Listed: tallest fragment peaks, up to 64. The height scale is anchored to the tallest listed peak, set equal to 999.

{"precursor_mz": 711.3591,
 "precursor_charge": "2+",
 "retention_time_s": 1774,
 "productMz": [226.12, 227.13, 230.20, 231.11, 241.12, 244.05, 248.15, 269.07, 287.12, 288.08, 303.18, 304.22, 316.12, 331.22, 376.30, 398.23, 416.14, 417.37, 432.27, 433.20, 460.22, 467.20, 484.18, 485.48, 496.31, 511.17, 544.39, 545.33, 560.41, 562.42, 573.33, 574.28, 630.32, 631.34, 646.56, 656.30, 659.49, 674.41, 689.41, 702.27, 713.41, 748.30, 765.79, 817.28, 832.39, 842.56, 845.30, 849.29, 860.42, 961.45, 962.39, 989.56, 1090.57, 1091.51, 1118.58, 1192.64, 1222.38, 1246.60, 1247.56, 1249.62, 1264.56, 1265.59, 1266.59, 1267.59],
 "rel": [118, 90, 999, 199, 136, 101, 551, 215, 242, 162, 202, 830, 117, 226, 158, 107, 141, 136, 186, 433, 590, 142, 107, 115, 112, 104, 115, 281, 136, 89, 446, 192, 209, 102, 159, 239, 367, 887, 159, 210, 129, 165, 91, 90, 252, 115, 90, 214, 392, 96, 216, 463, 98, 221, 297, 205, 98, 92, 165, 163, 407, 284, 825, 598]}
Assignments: y2 at 304.22; y3 at 433.20; y5 at 748.30; y6 at 849.29; y7 at 962.39; y8 at 1091.51; b1 at 331.22; b2 at 460.22; b3 at 573.33; b4 at 674.41; b5 at 860.42; b6 at 989.56; b7 at 1118.58; b8 at 1247.56; y2-NH3 at 287.12; y6-NH3 at 832.39; b4-H2O at 656.30; a1 at 303.18; a2 at 432.27; a3 at 545.33; a7 at 1090.57; y3-NH3 or y6-H2O 2+ at 416.14; precursor-H2O 2+ at 702.27; b3 iso1 at 574.28
Hits:
* (tmt)-TELTWEEER, secure, 99%
PTMs: a TMT 6/10/11-plex tag on the N-terminus
Mass error: -0.0 ppm
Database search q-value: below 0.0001
Organism: Mus musculus
Measured neutral mass: 1420.704 Da
Stretches of unproven order: none

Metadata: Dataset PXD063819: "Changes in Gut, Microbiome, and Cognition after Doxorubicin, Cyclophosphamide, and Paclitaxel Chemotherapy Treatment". Sample species: Mus musculus. The proteins underwent trypsin digestion. MS/MS acquired on Orbitrap Eclipse. Fragment m/z values are accurate only to about 0.5.